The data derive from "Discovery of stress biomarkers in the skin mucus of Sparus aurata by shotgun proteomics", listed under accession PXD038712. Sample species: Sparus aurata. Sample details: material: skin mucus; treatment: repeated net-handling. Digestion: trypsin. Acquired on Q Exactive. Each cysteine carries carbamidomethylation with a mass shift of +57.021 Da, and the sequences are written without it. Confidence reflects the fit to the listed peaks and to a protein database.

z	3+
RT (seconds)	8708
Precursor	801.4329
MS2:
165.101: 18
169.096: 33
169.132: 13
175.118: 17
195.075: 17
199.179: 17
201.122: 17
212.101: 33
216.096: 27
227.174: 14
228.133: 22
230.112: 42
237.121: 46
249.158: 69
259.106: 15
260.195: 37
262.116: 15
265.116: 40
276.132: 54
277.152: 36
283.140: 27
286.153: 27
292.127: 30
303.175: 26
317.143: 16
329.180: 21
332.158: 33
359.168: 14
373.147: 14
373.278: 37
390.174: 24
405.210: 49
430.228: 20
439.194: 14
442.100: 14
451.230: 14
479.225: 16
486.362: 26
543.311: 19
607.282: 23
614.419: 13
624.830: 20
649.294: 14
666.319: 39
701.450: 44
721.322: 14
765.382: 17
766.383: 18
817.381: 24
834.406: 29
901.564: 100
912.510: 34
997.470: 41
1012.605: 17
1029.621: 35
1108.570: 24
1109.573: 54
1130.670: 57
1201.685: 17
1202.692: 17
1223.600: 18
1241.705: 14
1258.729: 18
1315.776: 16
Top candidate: LYQFNPAYFQTQVTSQILLK (99%)
Mods: none | Share of listed intensity explained: 70% | Cleavages seen: 14 of 19 | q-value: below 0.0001 | Species: Sparus aurata | Neutral mass: 2401.277 Da
Ions assigned: 169.10 is int PA, 199.18 is int IL-28, 201.12 is int VT, 212.10 is int NP, 216.10 is int SQ, 227.17 is int IL, 228.13 is int QV, 230.11 is int QT, 249.16 is a2, 260.20 is y2, 262.12 is int FN, 276.13 is int QF, 277.15 is b2, 283.14 is int NPA, 292.13 is int YQ, 317.14 is int TSQ, 329.18 is int TQV, 332.16 is int PAY, 359.17 is int FNP, 373.28 is y3, 390.17 is int QFN, 405.21 is b3, 430.23 is int TQVT, 439.19 is int YQF, 479.23 is int PAYF, 486.36 is y4, 607.28 is int PAYFQ, 614.42 is y5, 649.29 is b5-17, 666.32 is b5, 701.45 is y6, 817.38 is b7-17, 834.41 is b7, 901.56 is y8, 997.47 is b8, 1012.61 is y9-17, 1029.62 is y9, 1130.67 is y10, 1241.71 is y11-17, 1258.73 is y11